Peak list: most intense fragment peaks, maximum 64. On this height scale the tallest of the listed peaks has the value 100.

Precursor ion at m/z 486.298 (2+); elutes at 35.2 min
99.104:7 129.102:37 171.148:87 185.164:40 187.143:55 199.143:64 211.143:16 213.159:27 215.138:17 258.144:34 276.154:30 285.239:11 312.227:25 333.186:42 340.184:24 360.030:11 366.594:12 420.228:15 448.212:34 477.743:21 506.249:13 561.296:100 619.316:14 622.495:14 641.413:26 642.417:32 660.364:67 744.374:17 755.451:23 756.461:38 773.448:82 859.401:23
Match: VVIVLDTGR (prob. 99%)
Modified residues: none
Elemental formula: C43H78N12O13
Calculated mass: 970.5811 Da
Bond coverage: 5 of 8
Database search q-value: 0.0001
Precursor neutral mass: 970.581 Da
Order not shown by the fragments: T7-R9
Fragment ions:
a2	171.148
internal VI-CO	185.164
b2	199.143
internal VI	213.159
b3	312.227
y3	333.186
y4	448.212
y5	561.296
y6	660.364
y7	773.448

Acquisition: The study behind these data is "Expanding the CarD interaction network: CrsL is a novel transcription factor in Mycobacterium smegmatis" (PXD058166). The sample derives from Mycolicibacterium smegmatis. Proteins were proteolysed with trypsin. MS/MS on Orbitrap Fusion Lumos, fragmentation by HCD.